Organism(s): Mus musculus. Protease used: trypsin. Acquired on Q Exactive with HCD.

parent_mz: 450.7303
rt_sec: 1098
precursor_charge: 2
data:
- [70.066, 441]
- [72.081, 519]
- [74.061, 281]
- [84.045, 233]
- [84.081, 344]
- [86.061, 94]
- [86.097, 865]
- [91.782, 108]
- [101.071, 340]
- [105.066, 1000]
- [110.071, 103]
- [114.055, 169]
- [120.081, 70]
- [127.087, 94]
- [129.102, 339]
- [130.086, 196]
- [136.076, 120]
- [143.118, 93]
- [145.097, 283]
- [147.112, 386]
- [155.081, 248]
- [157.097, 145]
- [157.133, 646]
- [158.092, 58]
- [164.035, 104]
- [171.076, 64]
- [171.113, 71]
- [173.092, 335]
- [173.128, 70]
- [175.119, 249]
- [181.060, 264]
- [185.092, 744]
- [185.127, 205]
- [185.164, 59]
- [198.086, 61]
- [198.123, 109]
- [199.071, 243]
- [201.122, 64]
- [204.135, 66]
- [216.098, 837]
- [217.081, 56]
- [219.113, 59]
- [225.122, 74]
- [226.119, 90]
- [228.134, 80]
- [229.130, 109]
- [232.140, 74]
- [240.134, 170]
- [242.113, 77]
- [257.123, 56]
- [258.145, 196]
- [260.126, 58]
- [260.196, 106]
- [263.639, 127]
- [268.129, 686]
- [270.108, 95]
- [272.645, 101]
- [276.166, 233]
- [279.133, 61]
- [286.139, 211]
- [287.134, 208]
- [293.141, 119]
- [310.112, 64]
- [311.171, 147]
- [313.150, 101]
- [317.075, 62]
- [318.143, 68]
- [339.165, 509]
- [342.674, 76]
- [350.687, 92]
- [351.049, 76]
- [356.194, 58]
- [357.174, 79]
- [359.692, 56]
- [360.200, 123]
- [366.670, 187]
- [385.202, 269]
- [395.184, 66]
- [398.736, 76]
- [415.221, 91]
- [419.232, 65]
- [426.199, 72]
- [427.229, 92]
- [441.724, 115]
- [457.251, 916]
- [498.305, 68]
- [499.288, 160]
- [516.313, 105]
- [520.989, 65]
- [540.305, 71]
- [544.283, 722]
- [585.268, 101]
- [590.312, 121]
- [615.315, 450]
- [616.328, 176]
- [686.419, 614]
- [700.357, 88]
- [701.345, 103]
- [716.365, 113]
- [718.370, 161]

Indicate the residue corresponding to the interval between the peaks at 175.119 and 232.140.
Gap 57.021: glycine (G), residue mass 57.021.

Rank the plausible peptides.
  (ac)-AATASPGAGR, probability 0.99

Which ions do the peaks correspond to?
{"P immonium": 70.066, "T immonium": 74.061, "a1": 86.061, "b1": 114.055, "a2": 157.097, "y1-NH3": 158.092, "y1": 175.119, "b2": 185.092, "internal PGA": 226.119, "y5++": 229.130, "y2": 232.140, "internal SPG": 242.113, "a3": 258.145, "internal TAS": 260.126, "y6-H2O++": 263.639, "b3-H2O": 268.129, "y6++": 272.645, "b3": 286.139, "internal ASPG": 313.150, "b4-H2O": 339.165, "b4": 357.174, "y4": 360.200, "y9-H2O++": 385.202, "b5-H2O": 426.199, "p-H2O++": 441.724, "y5": 457.251, "y6": 544.283, "y7": 615.315, "y8": 716.365}

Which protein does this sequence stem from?
Mitochondrial 2-oxoglutarate/malate carrier protein (Slc25a11, Q9CR62), residues 2 to 11.

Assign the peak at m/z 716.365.
m/z 716.365 = y8; the last 8 residues (TASPGAGR), charge 1+.

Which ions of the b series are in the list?
b1, b2, b3 and b4.